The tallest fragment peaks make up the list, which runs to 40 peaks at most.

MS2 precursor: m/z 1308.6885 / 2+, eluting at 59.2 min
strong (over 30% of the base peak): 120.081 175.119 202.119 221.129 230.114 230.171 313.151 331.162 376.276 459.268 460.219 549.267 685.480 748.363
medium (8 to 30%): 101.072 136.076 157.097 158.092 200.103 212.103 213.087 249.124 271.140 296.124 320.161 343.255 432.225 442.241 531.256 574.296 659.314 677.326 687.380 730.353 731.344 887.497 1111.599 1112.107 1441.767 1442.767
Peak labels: {"y1 +R": 175.119, "y4 +NGL": 459.268, "y5 +D": 574.296, "y6 +L": 687.380, "y8 +SI": 887.497, "y13": 1441.767, "b3 +GTA": 230.114, "b4 +T": 331.162, "b6 +FA": 549.267, "b7 +Q": 677.326, "b8 +A": 748.363, "y1-17": 158.092, "y4-17": 442.241, "b3-18": 212.103, "b4-18": 313.151, "b5-18": 460.219, "b6-18": 531.256, "b7-18": 659.314, "b8-18": 730.353, "b8-17": 731.344, "a3": 202.119, "AQ internal": 200.103, "TF-28 internal": 221.129, "TF internal": 249.124, "AQA internal": 271.140, "ATF internal": 320.161, "immonium Q": 101.072, "immonium F": 120.081, "y13 isotope": 1442.767}
Sequences that fit: {"GTATFAQALQSVPETQVSILDNGLR": 0.90}
Molecular formula: C113H186N32O39; Mass error: +2.7 ppm; Intensity explained: 76%; Source protein: Cytochrome b-c1 complex subunit 1, mitochondrial (Uqcrc1, Q9CZ13); Species: Mus musculus; Measured neutral mass: 2615.362 Da

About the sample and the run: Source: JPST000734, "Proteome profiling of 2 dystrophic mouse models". The specimen is from Mus musculus. Muscle cryosections lysed in SDS, filter-aided digestion with trypsin, TMT10plex labelling, IPG-IEF pH 3.7-4.9 peptide fractionation; nanoLC C18 with DMSO/formic acid gradient, Q Exactive data-dependent top-5 HCD. Conditions of this sample: strain: C57BL/6 background; material: tibialis anterior muscle; health: mixed: healthy and Duchenne muscular dystrophy models; multiplexed genotypes: wild type, mdx, mdx52 (3 mice each); fraction: IEF fraction 22. Proteolysis was carried out with trypsin. The peptide ions were fragmented by HCD; the mass spectrometer was Q Exactive.